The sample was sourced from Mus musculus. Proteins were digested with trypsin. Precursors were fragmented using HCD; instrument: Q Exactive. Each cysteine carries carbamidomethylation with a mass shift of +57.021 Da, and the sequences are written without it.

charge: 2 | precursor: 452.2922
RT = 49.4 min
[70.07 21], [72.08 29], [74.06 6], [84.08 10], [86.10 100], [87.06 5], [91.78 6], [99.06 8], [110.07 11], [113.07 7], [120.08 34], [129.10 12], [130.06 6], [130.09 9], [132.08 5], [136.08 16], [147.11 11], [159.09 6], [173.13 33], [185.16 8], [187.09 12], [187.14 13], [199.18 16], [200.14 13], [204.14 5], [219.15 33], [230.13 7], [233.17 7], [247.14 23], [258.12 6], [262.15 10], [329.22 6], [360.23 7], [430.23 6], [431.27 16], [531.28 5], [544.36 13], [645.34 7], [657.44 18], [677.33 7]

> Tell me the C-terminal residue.
Lysine (K).

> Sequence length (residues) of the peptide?
Number of residues: 8.

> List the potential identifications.
VFLLAGRK
Confidence: secure

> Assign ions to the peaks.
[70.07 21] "?", [72.08 29] "Imm-V", [74.06 6] "?", [84.08 10] "Imm-K-NH3", [86.10 100] "Imm-L/I", [87.06 5] "?", [91.78 6] "?", [99.06 8] "?", [110.07 11] "?", [113.07 7] "?", [120.08 34] "Imm-F", [129.10 12] "y1-H2O", [130.06 6] "?", [130.09 9] "y1-NH3", [132.08 5] "?", [136.08 16] "?", [147.11 11] "y1", [159.09 6] "?", [173.13 33] "?", [185.16 8] "?", [187.09 12] "?", [187.14 13] "?", [199.18 16] "?", [200.14 13] "?", [204.14 5] "?", [219.15 33] "a2", [230.13 7] "?", [233.17 7] "?", [247.14 23] "b2", [258.12 6] "?", [262.15 10] "?", [329.22 6] "y6^2", [360.23 7] "b3", [430.23 6] "?", [431.27 16] "y4", [531.28 5] "?", [544.36 13] "b5", [645.34 7] "?", [657.44 18] "y6", [677.33 7] "?"

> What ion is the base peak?
m/z 86.10 is identified as Imm-L/I, representing the immonium ion of leucine or isoleucine.

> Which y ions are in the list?
y1, y4 and y6.

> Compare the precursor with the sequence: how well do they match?
Error -0.4 ppm vs. calculated m/z 452.2924.